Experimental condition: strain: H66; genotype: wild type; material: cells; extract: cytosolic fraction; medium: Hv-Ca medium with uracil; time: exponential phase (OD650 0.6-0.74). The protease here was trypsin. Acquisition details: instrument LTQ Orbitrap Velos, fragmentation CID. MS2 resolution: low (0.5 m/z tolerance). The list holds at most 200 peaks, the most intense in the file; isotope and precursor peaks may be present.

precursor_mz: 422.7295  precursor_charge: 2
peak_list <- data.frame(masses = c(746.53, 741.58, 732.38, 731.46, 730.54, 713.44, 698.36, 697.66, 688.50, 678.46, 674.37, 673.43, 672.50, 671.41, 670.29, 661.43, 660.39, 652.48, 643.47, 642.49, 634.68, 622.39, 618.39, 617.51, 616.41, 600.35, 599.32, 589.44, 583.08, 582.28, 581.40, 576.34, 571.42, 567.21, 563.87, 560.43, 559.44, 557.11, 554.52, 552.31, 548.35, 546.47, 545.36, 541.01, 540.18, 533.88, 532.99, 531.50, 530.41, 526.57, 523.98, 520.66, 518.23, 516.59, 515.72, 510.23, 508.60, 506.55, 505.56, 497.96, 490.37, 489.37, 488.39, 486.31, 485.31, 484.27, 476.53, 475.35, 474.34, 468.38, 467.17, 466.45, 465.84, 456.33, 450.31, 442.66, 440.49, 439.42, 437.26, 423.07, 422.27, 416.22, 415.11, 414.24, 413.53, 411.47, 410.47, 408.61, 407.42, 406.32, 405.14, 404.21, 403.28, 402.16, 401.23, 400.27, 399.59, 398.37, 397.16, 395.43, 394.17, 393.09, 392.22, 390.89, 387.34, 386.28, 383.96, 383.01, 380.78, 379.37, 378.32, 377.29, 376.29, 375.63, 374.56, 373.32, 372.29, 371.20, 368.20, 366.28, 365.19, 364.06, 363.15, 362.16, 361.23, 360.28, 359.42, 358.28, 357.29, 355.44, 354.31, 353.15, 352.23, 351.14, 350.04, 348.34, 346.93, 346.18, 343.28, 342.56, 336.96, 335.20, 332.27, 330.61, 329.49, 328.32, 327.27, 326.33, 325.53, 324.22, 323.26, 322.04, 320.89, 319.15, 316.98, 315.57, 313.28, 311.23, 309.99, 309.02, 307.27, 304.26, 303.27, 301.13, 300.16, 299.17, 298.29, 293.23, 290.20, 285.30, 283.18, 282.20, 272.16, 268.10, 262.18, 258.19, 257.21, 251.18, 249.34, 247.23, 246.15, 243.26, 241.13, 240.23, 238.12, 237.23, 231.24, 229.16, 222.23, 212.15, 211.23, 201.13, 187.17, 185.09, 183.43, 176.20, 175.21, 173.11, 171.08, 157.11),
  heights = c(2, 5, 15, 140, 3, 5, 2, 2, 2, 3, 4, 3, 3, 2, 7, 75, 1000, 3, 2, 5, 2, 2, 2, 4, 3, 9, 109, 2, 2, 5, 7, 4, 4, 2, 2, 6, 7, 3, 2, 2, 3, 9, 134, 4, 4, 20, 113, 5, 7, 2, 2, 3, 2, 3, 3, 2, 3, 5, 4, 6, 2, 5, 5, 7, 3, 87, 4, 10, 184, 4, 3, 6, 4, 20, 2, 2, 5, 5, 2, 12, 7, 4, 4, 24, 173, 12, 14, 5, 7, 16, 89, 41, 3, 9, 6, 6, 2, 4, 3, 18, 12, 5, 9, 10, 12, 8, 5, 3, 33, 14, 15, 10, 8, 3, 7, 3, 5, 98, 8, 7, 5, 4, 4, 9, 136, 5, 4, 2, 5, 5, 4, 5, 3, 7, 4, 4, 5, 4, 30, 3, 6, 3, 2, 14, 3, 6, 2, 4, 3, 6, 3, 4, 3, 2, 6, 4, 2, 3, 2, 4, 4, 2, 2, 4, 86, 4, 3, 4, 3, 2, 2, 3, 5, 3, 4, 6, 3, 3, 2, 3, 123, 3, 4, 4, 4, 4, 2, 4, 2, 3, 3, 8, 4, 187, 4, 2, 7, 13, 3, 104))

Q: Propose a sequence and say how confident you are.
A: IADALDAR
Match probability: 0.98
Lower-ranked matches: none

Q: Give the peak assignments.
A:
mz,ion
246.15,y2
361.23,y3
474.34,y4
545.36,y5
660.39,y6
731.46,y7
185.09,b2
300.16,b3
371.20,b4
484.27,b5
599.32,b6
157.11,a2 or y1-H2O
413.53,parent-H2O++
362.16,y3 isotope
372.29,b4 isotope
475.35,y4 isotope
485.31,b5 isotope
546.47,y5 isotope
600.35,b6 isotope
661.43,y6 isotope
732.38,y7 isotope